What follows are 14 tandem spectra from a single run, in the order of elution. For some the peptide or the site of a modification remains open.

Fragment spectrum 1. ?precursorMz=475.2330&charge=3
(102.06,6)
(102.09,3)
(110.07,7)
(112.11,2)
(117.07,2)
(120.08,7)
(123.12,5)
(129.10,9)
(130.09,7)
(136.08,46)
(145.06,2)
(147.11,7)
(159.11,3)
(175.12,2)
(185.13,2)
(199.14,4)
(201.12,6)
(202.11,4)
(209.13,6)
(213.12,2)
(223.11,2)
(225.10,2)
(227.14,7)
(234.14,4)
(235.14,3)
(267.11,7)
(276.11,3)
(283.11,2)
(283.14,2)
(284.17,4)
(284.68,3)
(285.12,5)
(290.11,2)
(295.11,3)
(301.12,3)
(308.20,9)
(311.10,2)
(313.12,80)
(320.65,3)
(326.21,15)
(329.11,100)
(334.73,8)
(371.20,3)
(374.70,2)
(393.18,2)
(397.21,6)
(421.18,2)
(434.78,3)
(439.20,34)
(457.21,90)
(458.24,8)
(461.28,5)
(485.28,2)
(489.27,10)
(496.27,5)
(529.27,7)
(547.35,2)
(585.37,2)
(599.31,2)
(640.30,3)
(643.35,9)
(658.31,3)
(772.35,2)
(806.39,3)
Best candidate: (+26)-ISVYYNEASSHK, 90%
Peak labels:
ion	m/z
immonium E	102.06
immonium H	110.07
a1+	112.11
y1-H2O+	129.10
y1-NH3+	130.09
immonium Y	136.08
y1+	147.11
a2+	199.14
b2-H2O+	209.13
b2+	227.14
y2+	284.17
b3-H2O+	308.20
y6-H2O++	320.65
b3+	326.21
y3+	371.20
y4+	458.24
a4+	461.28
b4+	489.27
y5+	529.27

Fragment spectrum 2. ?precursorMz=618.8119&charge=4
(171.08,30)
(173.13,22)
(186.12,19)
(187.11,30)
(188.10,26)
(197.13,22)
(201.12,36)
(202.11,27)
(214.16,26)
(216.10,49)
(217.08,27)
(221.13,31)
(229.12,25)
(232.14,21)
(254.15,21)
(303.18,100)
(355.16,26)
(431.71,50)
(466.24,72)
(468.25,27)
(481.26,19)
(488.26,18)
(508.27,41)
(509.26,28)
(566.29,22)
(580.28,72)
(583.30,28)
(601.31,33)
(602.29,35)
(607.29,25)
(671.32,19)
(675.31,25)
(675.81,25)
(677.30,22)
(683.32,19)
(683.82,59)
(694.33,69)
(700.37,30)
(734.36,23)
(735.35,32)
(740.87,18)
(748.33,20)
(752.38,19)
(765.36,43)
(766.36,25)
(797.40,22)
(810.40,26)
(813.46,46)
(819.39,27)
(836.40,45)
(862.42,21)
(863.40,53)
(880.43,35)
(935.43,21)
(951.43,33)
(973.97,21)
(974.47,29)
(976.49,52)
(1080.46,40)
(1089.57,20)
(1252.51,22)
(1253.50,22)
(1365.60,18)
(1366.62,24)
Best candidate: unknown

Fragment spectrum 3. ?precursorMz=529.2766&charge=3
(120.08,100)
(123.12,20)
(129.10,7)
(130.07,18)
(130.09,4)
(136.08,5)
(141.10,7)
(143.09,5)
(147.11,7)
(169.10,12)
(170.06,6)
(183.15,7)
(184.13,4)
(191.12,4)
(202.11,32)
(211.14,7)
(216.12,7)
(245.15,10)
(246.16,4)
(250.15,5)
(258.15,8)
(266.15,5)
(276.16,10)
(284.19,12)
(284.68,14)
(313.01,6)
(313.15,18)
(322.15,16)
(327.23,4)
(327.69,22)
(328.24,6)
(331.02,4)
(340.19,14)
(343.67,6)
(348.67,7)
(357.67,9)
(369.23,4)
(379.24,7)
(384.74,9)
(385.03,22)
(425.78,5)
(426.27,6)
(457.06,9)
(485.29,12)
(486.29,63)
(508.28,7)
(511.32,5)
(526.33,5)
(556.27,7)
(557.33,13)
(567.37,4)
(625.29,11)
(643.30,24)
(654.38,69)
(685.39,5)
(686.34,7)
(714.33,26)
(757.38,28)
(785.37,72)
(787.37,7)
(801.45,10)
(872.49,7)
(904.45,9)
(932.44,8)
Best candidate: (+26)-C(cam)RVNSAAFPAPIEK, 70%
Peak labels:
ion	m/z
immonium F	120.08
y1-H2O+	129.10
y1-NH3+	130.09
PA-CO internal	141.10
y1+	147.11
PA internal	169.10
PI-CO internal	183.15
PI internal	211.14
y2-H2O+	258.15
PAP internal	266.15
y2+	276.16
b5-H2O++	313.15
b5++	322.15
y6++	327.69
PIE internal	340.19
b6-H2O++	348.67
b6++	357.67
PAPI internal	379.24
y4+	486.29
PAPIE internal	508.28
b4+	556.27
y5+	557.33
b5-H2O+	625.29
b5+	643.30
y6+	654.38
a6+	686.34
b6+	714.33
a7+	757.38
b7+	785.37
y7+	801.45
y8+	872.49
a8+	904.45
b8+	932.44

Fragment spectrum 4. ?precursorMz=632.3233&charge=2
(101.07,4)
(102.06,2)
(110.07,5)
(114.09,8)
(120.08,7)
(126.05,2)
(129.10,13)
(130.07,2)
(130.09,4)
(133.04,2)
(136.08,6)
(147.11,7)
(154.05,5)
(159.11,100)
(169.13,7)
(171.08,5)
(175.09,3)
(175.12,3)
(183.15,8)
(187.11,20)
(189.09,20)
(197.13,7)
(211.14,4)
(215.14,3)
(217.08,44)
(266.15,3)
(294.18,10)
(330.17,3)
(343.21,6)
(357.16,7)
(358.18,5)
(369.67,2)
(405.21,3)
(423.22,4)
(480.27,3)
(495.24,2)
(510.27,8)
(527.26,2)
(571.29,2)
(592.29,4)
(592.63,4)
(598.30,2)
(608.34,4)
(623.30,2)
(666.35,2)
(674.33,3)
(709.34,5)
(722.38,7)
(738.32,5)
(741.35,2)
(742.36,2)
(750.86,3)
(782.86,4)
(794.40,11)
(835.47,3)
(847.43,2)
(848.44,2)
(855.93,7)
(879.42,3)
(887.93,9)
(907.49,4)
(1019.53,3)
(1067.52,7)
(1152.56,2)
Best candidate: (+26)-VAC(cam)IGAWHPAR, 35%
Peak labels:
ion	m/z
immonium H	110.07
immonium C(cam)	133.04
a2+	169.13
y1+	175.12
b2+	197.13
y3+	343.21
b3+	357.16
y4+	480.27
b5+	527.26
b6+	598.30
y5+	666.35
y7+	794.40
y8+	907.49
y9+	1067.52

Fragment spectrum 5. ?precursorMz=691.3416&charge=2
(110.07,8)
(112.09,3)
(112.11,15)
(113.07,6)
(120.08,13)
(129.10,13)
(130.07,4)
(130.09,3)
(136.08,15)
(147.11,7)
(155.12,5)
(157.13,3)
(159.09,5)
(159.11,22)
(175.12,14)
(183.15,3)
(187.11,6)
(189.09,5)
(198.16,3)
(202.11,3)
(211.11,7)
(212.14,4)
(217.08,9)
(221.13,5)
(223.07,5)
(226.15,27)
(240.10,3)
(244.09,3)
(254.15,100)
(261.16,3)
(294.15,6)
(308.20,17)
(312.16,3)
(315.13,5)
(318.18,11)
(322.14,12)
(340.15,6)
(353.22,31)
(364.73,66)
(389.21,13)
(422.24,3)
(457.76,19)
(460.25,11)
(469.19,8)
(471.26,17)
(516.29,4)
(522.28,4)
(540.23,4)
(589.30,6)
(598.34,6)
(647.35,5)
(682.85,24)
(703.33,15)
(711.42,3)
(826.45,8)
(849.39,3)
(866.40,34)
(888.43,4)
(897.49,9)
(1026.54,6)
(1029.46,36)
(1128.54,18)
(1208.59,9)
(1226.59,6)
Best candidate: (+26)-INVYYNEAAGNK, 85%
Peak labels:
ion	m/z
a1+	112.11
y1-H2O+	129.10
y1-NH3+	130.09
immonium Y	136.08
y1+	147.11
a2+	226.15
NE internal	244.09
b2+	254.15
y2+	261.16
NEA internal	315.13
y3+	318.18
b3+	353.22
y4+	389.21
y5+	460.25
b4+	516.29
y6+	589.30
y7+	703.33
y8+	866.40
y9+	1029.46
y10+	1128.54

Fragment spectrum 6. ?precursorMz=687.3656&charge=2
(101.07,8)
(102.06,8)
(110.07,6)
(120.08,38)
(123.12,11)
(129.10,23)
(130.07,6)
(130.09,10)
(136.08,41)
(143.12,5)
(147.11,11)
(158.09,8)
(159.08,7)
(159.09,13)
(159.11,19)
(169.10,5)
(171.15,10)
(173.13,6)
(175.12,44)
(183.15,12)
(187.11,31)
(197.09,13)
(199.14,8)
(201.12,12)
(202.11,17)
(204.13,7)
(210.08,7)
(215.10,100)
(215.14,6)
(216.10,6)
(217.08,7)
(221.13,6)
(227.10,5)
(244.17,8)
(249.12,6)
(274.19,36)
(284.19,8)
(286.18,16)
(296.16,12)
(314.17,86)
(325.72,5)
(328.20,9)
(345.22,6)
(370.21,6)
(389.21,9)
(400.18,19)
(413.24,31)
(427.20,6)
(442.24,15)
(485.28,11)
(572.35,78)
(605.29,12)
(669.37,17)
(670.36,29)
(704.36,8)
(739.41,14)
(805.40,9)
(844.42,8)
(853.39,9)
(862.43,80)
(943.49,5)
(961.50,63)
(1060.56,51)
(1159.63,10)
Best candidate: (ac)-TAVVVGTVTDDVR, 80%
Peak labels:
ion	m/z
y1-NH3+	158.09
GT internal	159.08
VV-CO internal	171.15
TV-CO internal	173.13
y1+	175.12
a2+	187.11
b2-H2O+	197.09
VV internal	199.14
TV internal	201.12
b2+	215.10
TD internal	217.08
y2+	274.19
a3+	286.18
b3-H2O+	296.16
b3+	314.17
y3+	389.21
b4+	413.24
y5+	605.29
y6+	704.36
y7+	805.40
y8-H2O+	844.42
y8+	862.43
y9-H2O+	943.49
y9+	961.50
y10+	1060.56
y11+	1159.63

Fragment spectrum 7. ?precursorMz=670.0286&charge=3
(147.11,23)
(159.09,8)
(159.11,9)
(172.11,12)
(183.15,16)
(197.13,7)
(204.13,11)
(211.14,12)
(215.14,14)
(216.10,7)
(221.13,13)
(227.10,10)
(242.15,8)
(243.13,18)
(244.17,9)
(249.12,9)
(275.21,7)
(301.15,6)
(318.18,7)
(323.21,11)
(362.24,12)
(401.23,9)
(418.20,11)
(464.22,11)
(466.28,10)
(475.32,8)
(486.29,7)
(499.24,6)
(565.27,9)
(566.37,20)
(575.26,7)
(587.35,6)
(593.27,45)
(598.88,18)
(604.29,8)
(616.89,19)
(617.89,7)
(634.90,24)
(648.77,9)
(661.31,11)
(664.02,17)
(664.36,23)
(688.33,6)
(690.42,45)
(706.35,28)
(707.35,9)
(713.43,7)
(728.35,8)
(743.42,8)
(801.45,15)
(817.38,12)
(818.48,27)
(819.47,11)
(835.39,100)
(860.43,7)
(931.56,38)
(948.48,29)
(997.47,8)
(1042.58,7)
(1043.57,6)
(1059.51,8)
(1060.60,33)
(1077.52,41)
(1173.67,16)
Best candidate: (ac)-HGVQELEIELQSQLSKK, 75%
Peak labels:
ion	m/z
y1+	147.11
EL-CO internal	215.14
QS internal	216.10
LQ internal	242.15
EL internal	243.13
y2+	275.21
y3+	362.24
y7-NH3++	401.23
b7++	418.20
b4+	464.22
y8++	466.28
y4+	475.32
a5+	565.27
b5-H2O+	575.26
y10++	587.35
b5+	593.27
p-H2O+++	664.02
p-H2O+++ isotope	664.36
y6+	690.42
b6+	706.35
y7-NH3+	801.45
b7-H2O+	817.38
y7+	818.48
b7+	835.39
y8+	931.56
b8+	948.48
y9-H2O+	1042.58
y9-NH3+	1043.57
b9-H2O+	1059.51
y9+	1060.60
b9+	1077.52
y10+	1173.67

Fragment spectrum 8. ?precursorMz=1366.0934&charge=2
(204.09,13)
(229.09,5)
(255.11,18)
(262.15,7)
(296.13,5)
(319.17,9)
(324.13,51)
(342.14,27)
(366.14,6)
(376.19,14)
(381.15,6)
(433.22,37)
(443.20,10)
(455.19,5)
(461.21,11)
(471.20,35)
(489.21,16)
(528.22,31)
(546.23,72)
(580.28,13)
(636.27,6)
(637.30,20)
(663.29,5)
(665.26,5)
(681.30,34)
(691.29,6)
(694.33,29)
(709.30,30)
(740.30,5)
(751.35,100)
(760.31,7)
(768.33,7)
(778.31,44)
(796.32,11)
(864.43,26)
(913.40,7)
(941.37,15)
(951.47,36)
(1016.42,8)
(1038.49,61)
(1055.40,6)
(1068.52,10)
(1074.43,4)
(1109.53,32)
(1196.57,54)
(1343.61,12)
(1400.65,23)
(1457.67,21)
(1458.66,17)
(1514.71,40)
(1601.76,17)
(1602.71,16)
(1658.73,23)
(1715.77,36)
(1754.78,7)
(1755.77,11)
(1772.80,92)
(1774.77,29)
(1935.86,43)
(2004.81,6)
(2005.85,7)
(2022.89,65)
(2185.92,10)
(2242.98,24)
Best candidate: (+26)-GGGGSFGYSYGGGSGGGFSASSLGGGFGGGSR, 85%
Peak labels:
ion	m/z
b4+	255.11
y2+	262.15
y3+	319.17
b5-H2O+	324.13
b5+	342.14
y4+	376.19
y5+	433.22
SFGY internal	455.19
a6+	461.21
b6-H2O+	471.20
b6+	489.21
b7-H2O+	528.22
b7+	546.23
y6+	580.28
y7+	637.30
a8+	681.30
b8-H2O+	691.29
y8+	694.33
b8+	709.30
y9+	751.35
b9-H2O+	778.31
b9+	796.32
y10+	864.43
b10-H2O+	941.37
y11+	951.47
b11+	1016.42
y12+	1038.49
y13+	1109.53
y14+	1196.57
y16+	1400.65
y17+	1457.67
y18+	1514.71
y21+	1715.77
y22-H2O+	1754.78
y22-NH3+	1755.77
y22+	1772.80
y23+	1935.86
y24-NH3+	2005.85
y24+	2022.89
y26+	2242.98

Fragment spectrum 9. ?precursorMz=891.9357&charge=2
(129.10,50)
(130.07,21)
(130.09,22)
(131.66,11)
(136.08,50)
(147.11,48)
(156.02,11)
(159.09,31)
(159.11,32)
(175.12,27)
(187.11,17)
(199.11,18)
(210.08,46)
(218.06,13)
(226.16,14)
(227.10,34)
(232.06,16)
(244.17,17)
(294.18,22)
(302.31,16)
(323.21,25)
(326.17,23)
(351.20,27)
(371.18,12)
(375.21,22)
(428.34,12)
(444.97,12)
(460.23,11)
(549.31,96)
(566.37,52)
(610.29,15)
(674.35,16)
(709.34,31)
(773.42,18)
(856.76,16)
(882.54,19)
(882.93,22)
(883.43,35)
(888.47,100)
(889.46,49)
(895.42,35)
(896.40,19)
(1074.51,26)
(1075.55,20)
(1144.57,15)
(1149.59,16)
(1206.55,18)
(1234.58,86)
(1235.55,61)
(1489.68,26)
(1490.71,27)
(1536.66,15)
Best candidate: RT(fo)IQFVDWC(cam)PTGFK, 40%; (fo)-RTIQFVDWC(cam)PTGFK, 35%
Localization is not certain.
Peak labels (best match):
ion	m/z
y1-H2O+	129.10
y1-NH3+	130.09
y1+	147.11
immonium W	159.09
PT internal	199.11
y2+	294.18
y3+	351.20
QFV internal	375.21
y5+	549.31
b5+	674.35
y6+	709.34
b6+	773.42
p-H2O++	882.93
p-NH3++	883.43
b7+	888.47
y7+	895.42
b9+	1234.58
b12+	1489.68

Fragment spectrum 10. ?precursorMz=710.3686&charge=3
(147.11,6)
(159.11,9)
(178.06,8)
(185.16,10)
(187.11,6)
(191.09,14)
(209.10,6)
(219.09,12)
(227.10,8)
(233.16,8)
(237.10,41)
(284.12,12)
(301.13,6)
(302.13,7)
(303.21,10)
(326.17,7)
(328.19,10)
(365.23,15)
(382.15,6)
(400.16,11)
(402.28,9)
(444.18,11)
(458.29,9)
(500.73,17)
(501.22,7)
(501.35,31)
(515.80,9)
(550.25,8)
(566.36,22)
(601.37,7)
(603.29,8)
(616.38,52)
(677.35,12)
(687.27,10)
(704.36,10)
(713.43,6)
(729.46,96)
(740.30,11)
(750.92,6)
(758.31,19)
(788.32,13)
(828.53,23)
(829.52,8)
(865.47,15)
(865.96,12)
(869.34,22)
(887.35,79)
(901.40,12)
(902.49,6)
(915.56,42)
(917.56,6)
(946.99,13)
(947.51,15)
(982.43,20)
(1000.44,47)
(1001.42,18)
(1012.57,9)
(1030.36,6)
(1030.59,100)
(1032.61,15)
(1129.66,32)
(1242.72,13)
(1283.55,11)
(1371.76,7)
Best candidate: (ac)-GHYTEGAELVDSVLDVVRK, 80%
Peak labels:
ion	m/z
y1+	147.11
SV-CO internal	159.11
SV internal	187.11
a2+	209.10
b2-H2O+	219.09
b2+	237.10
VDS-H2O internal	284.12
HY internal	301.13
VDS internal	302.13
y2+	303.21
LVD internal	328.19
y6++	365.23
b3-H2O+	382.15
b3+	400.16
y3+	402.28
b8++	444.18
y8++	458.29
b9++	500.73
b4+	501.22
y4+	501.35
y9++	515.80
b10++	550.25
y5+	616.38
y18+++	677.35
b6+	687.27
p-H2O+++	704.36
y6+	729.46
b7-H2O+	740.30
b7+	758.31
y7+	828.53
y16++	865.47
b8-H2O+	869.34
b8+	887.35
y8+	915.56
y17++	946.99
b9-H2O+	982.43
b9+	1000.44
y9-H2O+	1012.57
y9+	1030.59
y10+	1129.66
y11+	1242.72
b12-H2O+	1283.55

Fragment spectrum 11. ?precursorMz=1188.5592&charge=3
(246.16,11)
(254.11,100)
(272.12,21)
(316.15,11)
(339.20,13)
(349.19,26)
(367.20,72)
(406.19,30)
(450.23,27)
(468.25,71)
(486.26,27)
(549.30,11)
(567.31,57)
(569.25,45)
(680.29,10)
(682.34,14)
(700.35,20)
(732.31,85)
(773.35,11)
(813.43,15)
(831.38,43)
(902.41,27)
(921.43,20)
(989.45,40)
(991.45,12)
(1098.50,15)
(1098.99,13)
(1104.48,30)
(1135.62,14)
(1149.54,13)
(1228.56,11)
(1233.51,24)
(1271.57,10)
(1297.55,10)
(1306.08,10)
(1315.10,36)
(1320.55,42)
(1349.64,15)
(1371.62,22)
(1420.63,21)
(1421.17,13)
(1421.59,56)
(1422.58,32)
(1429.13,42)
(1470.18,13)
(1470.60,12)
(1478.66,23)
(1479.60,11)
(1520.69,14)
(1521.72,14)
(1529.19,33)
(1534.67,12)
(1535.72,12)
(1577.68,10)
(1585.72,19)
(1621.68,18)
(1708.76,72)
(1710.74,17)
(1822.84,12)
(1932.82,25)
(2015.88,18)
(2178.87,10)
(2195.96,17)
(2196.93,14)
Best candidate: GKATLTVDTSSSTAYMQLSSLTSEDSAVYYC(cam)AR, 80%; GKATLTADKSSSTAYMELSSLTSEDSAVYYC(cam)AR, 10%
The fragments do not clearly separate these candidates.
Peak labels (best match):
ion	m/z
y2+	246.16
TVD internal	316.15
y3+	406.19
y4+	569.25
y5+	732.31
y6+	831.38
y7+	902.41
y8+	989.45
y9+	1104.48
y10+	1233.51
y11+	1320.55
y12+	1421.59
y13+	1534.67
y15+	1708.76

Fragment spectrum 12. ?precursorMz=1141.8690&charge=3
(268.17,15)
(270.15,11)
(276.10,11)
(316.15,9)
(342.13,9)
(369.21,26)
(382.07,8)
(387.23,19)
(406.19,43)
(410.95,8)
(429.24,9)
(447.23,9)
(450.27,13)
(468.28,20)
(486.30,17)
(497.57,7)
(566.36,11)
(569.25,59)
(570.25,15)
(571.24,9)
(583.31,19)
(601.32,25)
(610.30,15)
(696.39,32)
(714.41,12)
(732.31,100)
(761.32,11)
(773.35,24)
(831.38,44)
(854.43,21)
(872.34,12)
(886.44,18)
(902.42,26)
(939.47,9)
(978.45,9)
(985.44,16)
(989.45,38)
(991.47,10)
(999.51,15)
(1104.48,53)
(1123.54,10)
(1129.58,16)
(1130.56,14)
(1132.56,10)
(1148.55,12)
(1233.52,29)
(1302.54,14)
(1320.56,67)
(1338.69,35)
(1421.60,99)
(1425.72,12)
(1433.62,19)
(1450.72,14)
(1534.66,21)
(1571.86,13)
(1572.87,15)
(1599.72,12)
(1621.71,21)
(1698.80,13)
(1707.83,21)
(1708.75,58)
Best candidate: ATLTVDKSSSTAYM(ox)QLSSLTSEDSAVYYC(cam)AR selected as M+2, 99%
Peak labels:
ion	m/z
b3-H2O+	268.17
M(ox)Q internal	276.10
TVD internal	316.15
b4-H2O+	369.21
b4+	387.23
y3+	406.19
LTVD internal	429.24
b5-H2O+	468.28
b5+	486.30
y4+	569.25
b6-H2O+	583.31
b6+	601.32
y5+	732.31
y6+	831.38
b9-NH3+	886.44
y7+	902.42
y8+	989.45
y9+	1104.48
y10+	1233.52
y11-H2O+	1302.54
y11+	1320.56
y12+	1421.60
y13+	1534.66
y14+	1621.71
y15+	1708.75

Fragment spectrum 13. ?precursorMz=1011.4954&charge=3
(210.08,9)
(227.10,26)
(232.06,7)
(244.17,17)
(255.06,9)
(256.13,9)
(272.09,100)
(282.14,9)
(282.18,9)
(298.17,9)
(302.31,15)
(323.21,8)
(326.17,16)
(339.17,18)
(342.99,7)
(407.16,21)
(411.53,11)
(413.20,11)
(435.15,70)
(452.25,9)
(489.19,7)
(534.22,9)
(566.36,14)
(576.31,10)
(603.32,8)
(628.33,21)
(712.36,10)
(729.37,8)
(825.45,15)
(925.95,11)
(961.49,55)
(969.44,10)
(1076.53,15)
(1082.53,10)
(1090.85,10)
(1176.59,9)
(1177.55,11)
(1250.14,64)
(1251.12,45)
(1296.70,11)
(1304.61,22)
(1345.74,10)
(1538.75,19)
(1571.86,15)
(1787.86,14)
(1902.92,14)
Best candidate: (ac)-DNYVPEVSALDQEIIEVDPDTKEMLK, 35%
Peak labels:
ion	m/z
PE internal	227.10
b2-NH3+	255.06
b2+	272.09
VPE internal	326.17
a3+	407.16
PEVS internal	413.20
b3+	435.15
b4+	534.22
y8+	961.49
y9+	1076.53
y22++	1250.14
y16+	1902.92

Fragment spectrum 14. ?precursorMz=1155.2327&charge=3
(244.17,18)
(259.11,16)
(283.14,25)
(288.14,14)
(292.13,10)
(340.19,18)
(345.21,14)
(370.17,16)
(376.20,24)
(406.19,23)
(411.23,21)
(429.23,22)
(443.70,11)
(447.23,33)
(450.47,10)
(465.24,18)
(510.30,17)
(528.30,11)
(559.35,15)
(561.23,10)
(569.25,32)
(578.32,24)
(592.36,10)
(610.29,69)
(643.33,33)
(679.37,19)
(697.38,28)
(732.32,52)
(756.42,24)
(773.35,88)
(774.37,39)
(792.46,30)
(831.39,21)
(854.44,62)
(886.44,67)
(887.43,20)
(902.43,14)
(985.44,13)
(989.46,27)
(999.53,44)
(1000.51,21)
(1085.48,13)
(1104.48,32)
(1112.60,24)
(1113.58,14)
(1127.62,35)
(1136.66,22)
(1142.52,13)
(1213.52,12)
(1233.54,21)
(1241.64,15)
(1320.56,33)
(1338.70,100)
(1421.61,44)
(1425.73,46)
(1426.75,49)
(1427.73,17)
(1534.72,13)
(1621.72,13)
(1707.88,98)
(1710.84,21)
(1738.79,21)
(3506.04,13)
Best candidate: ATLTVDKSSSTAYM(ox)QLKSLTSEDSAVYYC(cam)AR selected as M+1, 85%
Peak labels:
ion	m/z
y3+	406.19
y4+	569.25
y5+	732.32
y6+	831.39
b9-NH3+	886.44
y7+	902.43
y8+	989.46
y9+	1104.48
y19-NH3++	1142.52
y10+	1233.54
y11+	1320.56
y12+	1421.61
y13+	1534.72
y14+	1621.72

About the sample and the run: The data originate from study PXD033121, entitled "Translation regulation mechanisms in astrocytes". Sample: Mus musculus. The protease here was trypsin. Recorded with HCD fragmentation (instrument: Q Exactive HF).